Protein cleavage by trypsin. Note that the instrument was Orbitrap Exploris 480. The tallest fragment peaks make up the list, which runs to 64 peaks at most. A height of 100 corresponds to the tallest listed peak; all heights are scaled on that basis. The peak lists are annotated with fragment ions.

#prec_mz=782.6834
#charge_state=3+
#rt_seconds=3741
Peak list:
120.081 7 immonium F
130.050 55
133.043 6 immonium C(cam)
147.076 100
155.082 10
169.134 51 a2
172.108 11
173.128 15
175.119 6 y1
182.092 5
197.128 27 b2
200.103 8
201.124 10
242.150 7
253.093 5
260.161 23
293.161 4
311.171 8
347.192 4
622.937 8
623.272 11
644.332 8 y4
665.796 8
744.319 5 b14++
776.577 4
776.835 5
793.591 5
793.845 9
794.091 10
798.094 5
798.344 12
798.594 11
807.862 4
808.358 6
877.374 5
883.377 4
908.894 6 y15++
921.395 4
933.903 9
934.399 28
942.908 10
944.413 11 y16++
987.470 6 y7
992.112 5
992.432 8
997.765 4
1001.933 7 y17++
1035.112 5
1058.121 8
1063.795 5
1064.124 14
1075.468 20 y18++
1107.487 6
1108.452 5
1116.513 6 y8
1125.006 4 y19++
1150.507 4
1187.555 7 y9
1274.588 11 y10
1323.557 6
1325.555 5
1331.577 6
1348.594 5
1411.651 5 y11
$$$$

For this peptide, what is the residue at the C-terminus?
R, arginine.

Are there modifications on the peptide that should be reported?
Affirmative: carbamidomethylation on C8.

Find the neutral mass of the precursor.
Mass (neutral) 2345.028 Da, computed as (m/z − 1.00728) × 3.

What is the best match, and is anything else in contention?
PVFDAGSC(cam)THSAEQTNPWWR (almost certain)